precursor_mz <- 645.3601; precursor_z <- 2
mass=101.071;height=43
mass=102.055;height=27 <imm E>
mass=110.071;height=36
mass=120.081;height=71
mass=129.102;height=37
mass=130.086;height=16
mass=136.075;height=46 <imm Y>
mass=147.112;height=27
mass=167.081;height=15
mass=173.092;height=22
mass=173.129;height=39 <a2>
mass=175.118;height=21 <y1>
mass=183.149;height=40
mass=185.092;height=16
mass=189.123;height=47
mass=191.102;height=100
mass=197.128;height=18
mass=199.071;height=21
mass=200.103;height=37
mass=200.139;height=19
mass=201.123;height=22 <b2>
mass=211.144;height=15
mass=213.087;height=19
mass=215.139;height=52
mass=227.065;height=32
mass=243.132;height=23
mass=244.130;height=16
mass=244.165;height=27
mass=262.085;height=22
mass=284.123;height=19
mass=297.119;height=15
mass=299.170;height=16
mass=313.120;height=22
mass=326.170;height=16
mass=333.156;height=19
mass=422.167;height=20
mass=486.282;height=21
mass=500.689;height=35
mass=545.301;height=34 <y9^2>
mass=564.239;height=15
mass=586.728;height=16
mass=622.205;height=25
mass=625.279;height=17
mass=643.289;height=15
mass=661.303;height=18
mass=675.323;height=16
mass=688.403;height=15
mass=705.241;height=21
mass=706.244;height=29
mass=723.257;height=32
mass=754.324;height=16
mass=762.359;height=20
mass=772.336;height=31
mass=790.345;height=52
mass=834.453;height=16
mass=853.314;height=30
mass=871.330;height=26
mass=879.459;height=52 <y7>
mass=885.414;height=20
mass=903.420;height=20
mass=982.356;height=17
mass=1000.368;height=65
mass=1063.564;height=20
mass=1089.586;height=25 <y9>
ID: TVPIEYDVVVR
Match confidence: 90%
Also possible: none in contention
Modified residues: none; Chemical formula: C59H96N14O18; Calculated mass: 1288.7027 Da; Share of listed intensity explained: 15%; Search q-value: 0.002; Precursor neutral mass: 1288.706 Da; Order not fixed by the main ion series: T1-V2, P3-I4, E5-V10

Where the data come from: The digestion used trypsin. Precursor fragmentation: HCD.